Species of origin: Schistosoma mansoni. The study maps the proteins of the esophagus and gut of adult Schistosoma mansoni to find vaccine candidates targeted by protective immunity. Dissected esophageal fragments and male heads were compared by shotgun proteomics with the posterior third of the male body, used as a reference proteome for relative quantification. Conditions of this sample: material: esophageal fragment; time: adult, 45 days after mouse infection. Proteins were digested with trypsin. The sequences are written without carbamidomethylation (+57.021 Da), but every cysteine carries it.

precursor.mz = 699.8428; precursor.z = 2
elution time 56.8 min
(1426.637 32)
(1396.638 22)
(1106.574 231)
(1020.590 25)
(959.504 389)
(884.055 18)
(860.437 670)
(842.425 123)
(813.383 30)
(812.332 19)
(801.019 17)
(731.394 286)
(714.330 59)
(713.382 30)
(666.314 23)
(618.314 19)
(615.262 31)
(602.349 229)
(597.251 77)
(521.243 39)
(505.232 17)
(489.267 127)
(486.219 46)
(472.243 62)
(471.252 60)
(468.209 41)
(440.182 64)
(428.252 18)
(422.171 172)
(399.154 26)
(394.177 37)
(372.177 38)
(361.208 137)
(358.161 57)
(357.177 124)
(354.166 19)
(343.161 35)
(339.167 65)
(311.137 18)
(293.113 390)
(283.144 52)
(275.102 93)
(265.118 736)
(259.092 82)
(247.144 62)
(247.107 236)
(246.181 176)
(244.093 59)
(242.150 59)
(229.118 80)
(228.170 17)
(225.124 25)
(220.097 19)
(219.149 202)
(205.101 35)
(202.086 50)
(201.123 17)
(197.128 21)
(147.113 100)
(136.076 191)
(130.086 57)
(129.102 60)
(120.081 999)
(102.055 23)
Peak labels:
y1	147.113
y2	246.181
y3	361.208
y4	489.267
y5	602.349
y6	731.394
y7	860.437
y8	959.504
y9	1106.574
b2	293.113
b3	440.182
y1-H2O	129.102
y1-NH3	130.086
y2-H2O	228.170
y4-H2O	471.252
y4-NH3	472.243
y6-H2O	713.382
y7-H2O	842.425
b2-H2O	275.102
b3-H2O	422.171
b4-H2O	521.243
a1	102.055
a2	265.118
int. VE-CO	201.123
int. FV-CO	219.149
int. VE	229.118
int. LQ	242.150
int. QD	244.093
int. FV	247.144
int. EE	259.092
int. YF-CO	283.144
int. YF	311.137
int. QDV	343.161
int. EEL-H2O	354.166
int. LQD	357.177
int. VEE	358.161
int. EEL	372.177
int. ELQD	486.219
int. FVEE	505.232
F immonium	120.081
Y immonium	136.076
Rank 1: EYFVEELQDVK (prob. 99%)
PTMs: none; Monoisotopic mass: 1397.6715 Da; Precursor mass error: -0.3 ppm; Explained intensity: 87%; Cleavages seen: 9 of 10; Neutral mass: 1397.671 Da; Order not shown by the fragments: E1-Y2